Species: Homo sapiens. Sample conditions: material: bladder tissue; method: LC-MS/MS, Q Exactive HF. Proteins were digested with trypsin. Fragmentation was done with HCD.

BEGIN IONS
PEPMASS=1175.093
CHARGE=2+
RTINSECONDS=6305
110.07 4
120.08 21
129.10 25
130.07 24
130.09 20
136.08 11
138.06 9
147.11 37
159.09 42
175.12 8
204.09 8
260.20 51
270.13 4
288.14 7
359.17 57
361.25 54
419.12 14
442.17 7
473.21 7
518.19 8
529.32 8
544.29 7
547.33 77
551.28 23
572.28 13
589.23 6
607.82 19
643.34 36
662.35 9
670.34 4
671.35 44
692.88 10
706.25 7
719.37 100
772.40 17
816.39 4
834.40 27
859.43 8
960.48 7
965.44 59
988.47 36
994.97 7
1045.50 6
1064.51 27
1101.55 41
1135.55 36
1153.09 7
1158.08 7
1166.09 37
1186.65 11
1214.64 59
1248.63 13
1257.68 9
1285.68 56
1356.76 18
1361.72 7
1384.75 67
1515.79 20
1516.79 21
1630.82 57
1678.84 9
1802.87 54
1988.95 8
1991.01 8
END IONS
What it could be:
* RSDNVVTSELLAVMDGDWTLK, probability 99%
Molecular formula: C101H165N27O35S
Theoretical neutral mass: 2348.1682 Da
Bond coverage: 18 of 20
Protein's organism: Homo sapiens
Measured neutral mass: 2348.171 Da
Order not fixed by the main ion series: R1-D3
Labelled peaks: 129.10 y1-H2O+; 130.09 y1-NH3+; 147.11 y1+; 159.09 imm. W; 260.20 y2+; 270.13 WT-H2O internal; 288.14 WT internal; 359.17 b3+; 361.25 y3+; 419.12 MDGD internal; 473.21 b4+; 529.32 y4-H2O+; 544.29 a5+; 547.33 y4+; 551.28 b10++; 572.28 b5+; 607.82 b11++; 643.34 b12++; 662.35 y5+; 671.35 b6+; 692.88 b13++; 719.37 y6+; 772.40 b7+; 816.39 y7-H2O+; 834.40 y7+; 859.43 b8+; 960.48 a9+; 965.44 y8+; 988.47 b9+; 994.97 b18++; 1045.50 b19++; 1064.51 y9+; 1101.55 b10+; 1135.55 y10+; 1166.09 prec-H2O++; 1186.65 a11+; 1214.64 b11+; 1248.63 y11+; 1257.68 a12+; 1285.68 b12+; 1356.76 a13+; 1361.72 y12+; 1384.75 b13+; 1515.79 b14+; 1516.79 b14+ isotope; 1630.82 b15+; 1678.84 y15+; 1802.87 b17+; 1988.95 b18+; 1991.01 y18+